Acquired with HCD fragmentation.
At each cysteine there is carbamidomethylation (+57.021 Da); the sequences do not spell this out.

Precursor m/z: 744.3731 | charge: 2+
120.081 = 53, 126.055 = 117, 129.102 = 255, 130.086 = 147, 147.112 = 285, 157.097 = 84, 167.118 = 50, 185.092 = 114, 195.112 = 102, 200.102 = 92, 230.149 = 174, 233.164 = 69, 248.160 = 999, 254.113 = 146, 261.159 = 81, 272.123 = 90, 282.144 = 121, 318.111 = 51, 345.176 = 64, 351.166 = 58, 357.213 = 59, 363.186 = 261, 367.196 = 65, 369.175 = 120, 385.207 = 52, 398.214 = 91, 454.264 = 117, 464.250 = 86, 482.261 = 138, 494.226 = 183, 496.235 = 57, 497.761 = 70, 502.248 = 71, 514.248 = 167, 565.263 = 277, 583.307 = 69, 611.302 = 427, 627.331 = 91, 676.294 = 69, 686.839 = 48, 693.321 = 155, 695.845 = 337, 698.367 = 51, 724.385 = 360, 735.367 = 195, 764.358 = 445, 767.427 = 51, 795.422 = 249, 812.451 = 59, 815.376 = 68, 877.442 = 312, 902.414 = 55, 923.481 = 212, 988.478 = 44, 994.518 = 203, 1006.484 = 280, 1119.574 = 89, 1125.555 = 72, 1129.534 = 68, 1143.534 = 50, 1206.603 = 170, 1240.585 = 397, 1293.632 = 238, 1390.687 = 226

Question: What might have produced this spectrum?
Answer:
1) PPSSLEIAQAMDTK, confident

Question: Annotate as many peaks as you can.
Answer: 129.102 y1-H2O, 130.086 y1-NH3, 147.112 y1, 157.097 internal PS-CO, 167.118 a2, 185.092 internal PS, 195.112 b2, 200.102 internal AQ, 230.149 y2-H2O, 248.160 y2, 254.113 internal PSS-H2O, 272.123 internal PSS, 282.144 b3, 318.111 internal AMD, 345.176 y3-H2O, 351.166 b4-H2O, 363.186 y3, 369.175 b4, 385.207 internal PSSL, 454.264 a5, 464.250 b5-H2O, 482.261 b5, 494.226 y4, 514.248 internal PSSLE, 565.263 y5, 583.307 a6, 611.302 b6, 627.331 internal PSSLEI, 676.294 y6-NH3, 686.839 y13-H2O++, 693.321 y6, 695.845 y13++, 724.385 b7, 735.367 precursor-H2O++, 764.358 y7, 767.427 a8, 795.422 b8, 877.442 y8, 923.481 b9, 988.478 y9-H2O, 994.518 b10, 1006.484 y9, 1119.574 y10, 1125.555 b11, 1206.603 y11, 1240.585 b12, 1293.632 y12, 1390.687 y13

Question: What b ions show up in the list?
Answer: b2, b3, b4, b5, b6, b7, b8, b9, b10, b11 and b12.

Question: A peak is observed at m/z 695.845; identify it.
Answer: Assignment for m/z 695.845: y13++, i.e. the last 13 residues (PSSLEIAQAMDTK), charge 2+.

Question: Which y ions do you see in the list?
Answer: y1, y2, y3, y4, y5, y6, y7, y8, y9, y10, y11, y12 and y13.

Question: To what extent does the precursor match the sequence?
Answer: The mass error is -1.4 ppm, as the calculated m/z is 744.3741.